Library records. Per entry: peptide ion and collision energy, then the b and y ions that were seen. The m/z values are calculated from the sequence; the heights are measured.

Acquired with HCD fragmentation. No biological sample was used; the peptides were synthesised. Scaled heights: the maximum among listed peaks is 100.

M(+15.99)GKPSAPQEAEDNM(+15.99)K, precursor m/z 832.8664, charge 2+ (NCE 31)
1332.574 [100.0%] <y12>
333.159 [57.1%] <b3>
1077.452 [43.5%] <y9>
588.281 [29.0%] <b6>
1013.472 [28.8%] <b10>
205.064 [24.8%] <b2>
408.191 [15.8%] <y3>
730.838 [15.0%] <y13²⁺>
666.790 [13.4%] <y12²⁺>
1257.542 [6.1%] <b12>
723.298 [5.9%] <y6>
652.261 [5.7%] <y5>
294.148 [5.5%] <y2>
523.218 [4.7%] <y4>
1148.489 [4.3%] <y10>

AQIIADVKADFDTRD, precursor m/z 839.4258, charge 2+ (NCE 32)
200.103 [100.0%] <b2>
391.194 [79.4%] <y3>
313.187 [63.1%] <b3>
1252.580 [50.6%] <y11>
967.448 [31.6%] <y8>
1066.516 [27.4%] <y9>
1181.543 [25.9%] <y10>
1365.664 [24.6%] <y12>
653.289 [20.0%] <y5>
739.878 [13.6%] <y13²⁺>
768.316 [9.6%] <y6>
1478.749 [9.4%] <y13>
683.336 [8.9%] <y12²⁺>
626.794 [7.9%] <y11²⁺>
426.271 [7.0%] <b4>
290.146 [6.6%] <y2>
533.762 [5.3%] <y9²⁺>
1287.658 [5.2%] <b12>
612.335 [5.2%] <b6>
497.308 [4.0%] <b5>
484.228 [4.0%] <y8²⁺>
711.404 [3.9%] <b7>
1025.563 [3.3%] <b10>

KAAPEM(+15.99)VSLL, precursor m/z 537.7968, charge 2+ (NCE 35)
322.657 [100.0%] <b6²⁺>
132.102 [97.0%] <y1>
644.307 [94.8%] <b6>
830.408 [75.8%] <b8>
245.186 [66.2%] <y2>
271.176 [59.2%] <b3>
497.272 [53.8%] <b5>
743.376 [49.4%] <b7>
415.707 [43.1%] <b8²⁺>
943.492 [34.1%] <b9>
200.139 [13.5%] <b2>
372.191 [7.8%] <b7²⁺>
368.229 [6.9%] <b4>

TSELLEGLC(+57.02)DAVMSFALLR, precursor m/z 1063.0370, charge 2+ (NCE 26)
1282.628 [100.0%] <y11>
1452.734 [86.3%] <y13>
837.465 [70.3%] <y7>
431.214 [59.6%] <b4>
1581.776 [46.0%] <y14>
706.425 [43.5%] <y6>
544.298 [39.5%] <b5>
1122.598 [35.7%] <y10>
843.446 [34.2%] <b8>
318.130 [30.3%] <b3>
936.534 [29.2%] <y8>
619.393 [27.3%] <y5>
1395.712 [27.1%] <y12>
288.203 [26.4%] <y2>
1007.571 [25.4%] <y9>
673.340 [24.7%] <b6>
175.119 [22.4%] <y1>
730.362 [20.2%] <b7>
401.287 [19.1%] <y3>
472.324 [15.9%] <y4>
847.934 [9.6%] <y15²⁺>
1189.541 [8.7%] <b11>

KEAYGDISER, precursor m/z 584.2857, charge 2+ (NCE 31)
910.427 [100.0%] <y8>
1039.469 [76.2%] <y9>
676.326 [40.1%] <y6>
839.389 [39.5%] <y7>
504.278 [30.9%] <y4>
175.119 [11.4%] <y1>
258.145 [9.2%] <b2>
664.294 [9.0%] <b6>
329.182 [7.6%] <b3>
619.305 [7.0%] <y5>
391.194 [5.8%] <y3>
492.245 [5.4%] <b4>
993.452 [2.4%] <b9>
777.378 [1.9%] <b7>
304.162 [1.5%] <y2>
420.198 [1.2%] <y7²⁺>
549.267 [1.1%] <b5>
864.410 [0.9%] <b8>
520.238 [0.4%] <y9²⁺>

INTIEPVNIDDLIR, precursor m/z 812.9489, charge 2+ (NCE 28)
1054.589 [100.0%] <y9>
1183.632 [45.0%] <y10>
329.182 [38.1%] <b3>
228.134 [14.7%] <b2>
1296.716 [11.5%] <y11>
527.798 [11.2%] <y9²⁺>
858.468 [10.6%] <y7>
571.309 [9.8%] <b5>
1397.763 [9.4%] <y12>
442.266 [7.2%] <b4>
699.385 [5.4%] <y12²⁺>
631.341 [4.7%] <y5>
175.119 [4.4%] <y1>
516.314 [3.7%] <y4>
744.425 [3.5%] <y6>
401.287 [3.0%] <y3>
592.320 [2.9%] <y10²⁺>
957.536 [2.2%] <y8>
756.407 [1.7%] <y13²⁺>
288.203 [1.6%] <y2>
767.430 [1.1%] <b7>

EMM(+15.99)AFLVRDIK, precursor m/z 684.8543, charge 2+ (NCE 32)
260.197 [100.0%] <y2>
961.583 [75.7%] <y8>
890.546 [72.9%] <y7>
743.477 [70.7%] <y6>
147.113 [55.1%] <y1>
630.393 [44.3%] <y5>
1109.512 [37.6%] <b9>
531.325 [31.4%] <y4>
408.126 [20.6%] <b3>
261.090 [20.1%] <b2>
554.813 [20.1%] <y9²⁺>
1108.618 [16.8%] <y9>
620.333 [10.2%] <y10²⁺>
1222.596 [7.5%] <b10>
479.163 [7.2%] <b4>
375.224 [5.4%] <y3>
626.231 [4.9%] <b5>
481.295 [4.7%] <y8²⁺>
445.777 [4.4%] <y7²⁺>
739.315 [3.3%] <b6>
994.485 [1.2%] <b8>